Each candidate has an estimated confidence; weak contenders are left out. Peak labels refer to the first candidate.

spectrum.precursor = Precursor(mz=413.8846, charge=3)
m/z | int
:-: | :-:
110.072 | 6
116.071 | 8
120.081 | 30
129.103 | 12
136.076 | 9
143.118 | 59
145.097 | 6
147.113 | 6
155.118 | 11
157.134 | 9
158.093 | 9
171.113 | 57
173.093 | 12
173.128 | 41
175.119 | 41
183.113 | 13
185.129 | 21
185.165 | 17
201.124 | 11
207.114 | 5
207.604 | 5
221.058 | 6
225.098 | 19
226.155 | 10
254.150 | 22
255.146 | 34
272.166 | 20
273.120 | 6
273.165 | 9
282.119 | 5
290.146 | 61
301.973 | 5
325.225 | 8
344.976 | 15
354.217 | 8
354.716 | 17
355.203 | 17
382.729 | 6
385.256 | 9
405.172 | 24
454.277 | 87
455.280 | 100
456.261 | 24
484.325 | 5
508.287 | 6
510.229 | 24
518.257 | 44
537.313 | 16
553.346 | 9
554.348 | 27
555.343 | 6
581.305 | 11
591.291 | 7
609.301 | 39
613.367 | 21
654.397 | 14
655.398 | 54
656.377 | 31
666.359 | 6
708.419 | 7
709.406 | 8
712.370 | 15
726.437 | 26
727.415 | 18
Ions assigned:
110.072,imm H
158.093,y1-NH3
175.119,y1
225.098,b2
273.120,y2-NH3
282.119,b3
290.146,y2
405.172,y3
510.229,b5
518.257,y4
581.305,a6
591.291,b6-H2O
609.301,b6
Plausible peptides:
* SHGIDVILDDR | almost certain
Modified residues: none
Mass error: +5.2 ppm
Share of listed intensity explained: 23%
Bond coverage: 8 of 10

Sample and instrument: Enzyme used for proteolysis: trypsin. The fragmentation method was HCD, and the measurements were made on Q Exactive.